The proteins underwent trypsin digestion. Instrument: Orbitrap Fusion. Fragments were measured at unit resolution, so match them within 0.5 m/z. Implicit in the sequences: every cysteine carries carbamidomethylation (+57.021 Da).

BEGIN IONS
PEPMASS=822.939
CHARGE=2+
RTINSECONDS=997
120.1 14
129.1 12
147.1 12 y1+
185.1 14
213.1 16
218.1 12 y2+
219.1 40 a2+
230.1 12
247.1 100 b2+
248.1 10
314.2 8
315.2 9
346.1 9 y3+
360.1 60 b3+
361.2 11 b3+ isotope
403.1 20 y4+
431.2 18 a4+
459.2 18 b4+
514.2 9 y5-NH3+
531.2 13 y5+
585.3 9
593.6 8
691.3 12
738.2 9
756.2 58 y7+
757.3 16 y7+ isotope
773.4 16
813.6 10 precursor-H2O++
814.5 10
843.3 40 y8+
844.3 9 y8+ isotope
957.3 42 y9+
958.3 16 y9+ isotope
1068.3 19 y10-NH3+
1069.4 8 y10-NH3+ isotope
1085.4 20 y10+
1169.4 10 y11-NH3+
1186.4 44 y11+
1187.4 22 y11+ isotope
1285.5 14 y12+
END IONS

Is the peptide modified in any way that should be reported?
No modification to report.

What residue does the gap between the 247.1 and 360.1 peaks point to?
The observed gap, 113.0, agrees with the residue mass of leucine or isoleucine (L/I), 113.1.

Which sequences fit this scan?
FVIVTQNSPQQGQAK - secure, 99%

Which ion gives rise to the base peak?
mz=247.1; ion=b2+; description=the first 2 residues (FV), charge 1+

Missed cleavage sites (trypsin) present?
None present.

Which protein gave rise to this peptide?
Transcription initiation factor TFIID subunit 6 (Taf6, P49847, Drosophila melanogaster), residues 526 to 540.